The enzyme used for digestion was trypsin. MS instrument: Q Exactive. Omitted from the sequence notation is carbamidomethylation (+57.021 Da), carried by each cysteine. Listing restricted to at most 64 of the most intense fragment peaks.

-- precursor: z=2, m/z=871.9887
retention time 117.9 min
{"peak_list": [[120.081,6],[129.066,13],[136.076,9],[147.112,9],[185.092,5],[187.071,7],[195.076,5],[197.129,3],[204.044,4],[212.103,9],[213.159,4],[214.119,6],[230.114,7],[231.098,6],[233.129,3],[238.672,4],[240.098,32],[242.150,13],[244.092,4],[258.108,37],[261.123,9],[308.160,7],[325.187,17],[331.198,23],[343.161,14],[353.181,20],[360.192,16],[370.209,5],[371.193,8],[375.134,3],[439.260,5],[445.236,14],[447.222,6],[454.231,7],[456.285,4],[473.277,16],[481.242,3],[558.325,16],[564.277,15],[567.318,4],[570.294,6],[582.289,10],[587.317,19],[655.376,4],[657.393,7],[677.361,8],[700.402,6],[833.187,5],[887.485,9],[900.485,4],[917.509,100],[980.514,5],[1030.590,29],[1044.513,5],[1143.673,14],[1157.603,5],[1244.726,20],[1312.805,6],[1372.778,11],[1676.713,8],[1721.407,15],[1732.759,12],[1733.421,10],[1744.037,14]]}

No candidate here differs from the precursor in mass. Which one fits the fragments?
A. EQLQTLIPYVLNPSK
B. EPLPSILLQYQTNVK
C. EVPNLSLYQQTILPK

Best fit: A
The b and y ions that match come to 12 for A, 1 for B and 1 for C.

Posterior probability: 0.99
Peak annotations: immonium Y = 136.076, y1 = 147.112, int(PS) = 185.092, int(NP) = 212.103, int(VL) = 213.159, a2 = 230.114, int(PY-CO) = 233.129, b2-H2O = 240.098, int(QL) = 242.150, b2 = 258.108, int(PY) = 261.123, int(LNP) = 325.187, y3 = 331.198, b3-H2O = 353.181, int(PYV) = 360.192, int(QLQ) = 370.209, b3 = 371.193, y4 = 445.236, int(IPYV) = 473.277, b4-H2O = 481.242, y5 = 558.325, b5-H2O = 582.289, int(PYVLN) = 587.317, y6 = 657.393, y8-NH3 = 900.485, y8 = 917.509, y9 = 1030.590, y10 = 1143.673, y11 = 1244.726, y12 = 1372.778